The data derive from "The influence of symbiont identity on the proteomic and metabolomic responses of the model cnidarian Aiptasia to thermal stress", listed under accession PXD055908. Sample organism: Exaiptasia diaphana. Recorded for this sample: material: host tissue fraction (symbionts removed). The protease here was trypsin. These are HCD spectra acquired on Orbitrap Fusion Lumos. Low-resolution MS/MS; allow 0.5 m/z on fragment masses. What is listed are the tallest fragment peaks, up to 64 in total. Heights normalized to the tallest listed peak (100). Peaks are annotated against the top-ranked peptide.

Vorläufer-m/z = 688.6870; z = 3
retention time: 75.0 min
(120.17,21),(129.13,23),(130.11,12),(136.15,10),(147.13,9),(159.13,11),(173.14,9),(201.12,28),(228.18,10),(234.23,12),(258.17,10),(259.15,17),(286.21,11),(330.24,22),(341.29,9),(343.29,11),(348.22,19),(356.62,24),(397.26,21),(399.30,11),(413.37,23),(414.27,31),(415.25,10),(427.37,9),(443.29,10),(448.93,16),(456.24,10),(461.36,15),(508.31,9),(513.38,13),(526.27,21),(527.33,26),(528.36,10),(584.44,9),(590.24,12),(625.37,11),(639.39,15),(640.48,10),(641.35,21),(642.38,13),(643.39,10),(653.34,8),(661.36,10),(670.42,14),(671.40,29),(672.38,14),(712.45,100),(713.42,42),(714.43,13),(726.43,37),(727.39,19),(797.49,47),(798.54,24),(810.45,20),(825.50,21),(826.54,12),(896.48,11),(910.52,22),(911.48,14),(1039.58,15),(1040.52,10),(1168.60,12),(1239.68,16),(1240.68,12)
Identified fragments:
147.13: y1
234.23: y2
397.26: y3
526.27: y4
639.39: y5
726.43: y6
797.49: y7
399.30: y7 2+
910.52: y8
1039.58: y9
1168.60: y10
1239.68: y11
286.21: b2
414.27: b3
527.33: b4
641.35: b5
825.50: b7
896.48: b8
513.38: b9 2+
508.31: y4-H2O
625.37: b11-H2O 2+
258.17: a2
129.13: a1 or y1-H2O
712.45: b6 or y13 2+
136.15: immonium Y
415.25: b3 isotope
528.36: b4 isotope
727.39: y6 isotope
798.54: y7 isotope
826.54: b7 isotope
911.48: y8 isotope
1040.52: y9 isotope
1240.68: y11 isotope
Putative peptide: (cam)-VEQINAIAEELASLEYSK - 0.65; or VE(cam)QINAIAEELASLEYSK - 0.10